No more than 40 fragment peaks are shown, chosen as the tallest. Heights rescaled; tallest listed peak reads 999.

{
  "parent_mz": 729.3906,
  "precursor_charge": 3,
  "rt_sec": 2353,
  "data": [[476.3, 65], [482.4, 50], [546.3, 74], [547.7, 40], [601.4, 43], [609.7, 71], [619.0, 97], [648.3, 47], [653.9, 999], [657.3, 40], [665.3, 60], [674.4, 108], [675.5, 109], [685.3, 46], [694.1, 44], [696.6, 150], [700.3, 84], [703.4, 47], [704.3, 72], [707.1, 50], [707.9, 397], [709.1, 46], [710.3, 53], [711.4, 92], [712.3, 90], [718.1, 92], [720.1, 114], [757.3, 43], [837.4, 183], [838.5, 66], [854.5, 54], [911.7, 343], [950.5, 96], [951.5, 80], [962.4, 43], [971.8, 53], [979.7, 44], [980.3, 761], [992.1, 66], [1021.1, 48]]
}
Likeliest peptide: VKHNQENISSVLYKENVGK (near certain, 99%)
Chemical formula: C95H156N28O31
Precursor error: +0.4 ppm
Bonds covered: 9 of 18
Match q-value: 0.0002
Precursor neutral mass: 2185.150 Da
Fragment ions: 546.3 = y5, 674.4 = y6, 837.4 = y7, 950.5 = y8, 854.5 = y15 2+, 911.7 = y16 2+, 980.3 = y17 2+, 653.9 = y17 3+, 696.6 = y18 3+, 619.0 = b11 2+, 675.5 = b12 2+, 992.1 = b17 2+, 657.3 = y6-NH3, 838.5 = y7 isotope

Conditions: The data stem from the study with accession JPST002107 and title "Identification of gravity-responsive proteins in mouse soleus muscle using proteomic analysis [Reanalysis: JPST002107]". The sample analysed here came from Mus musculus. Peptides were generated by digestion with trypsin. Acquired on LTQ Orbitrap Elite with CID. Fragment masses are of low resolution, good to about 0.5 m/z.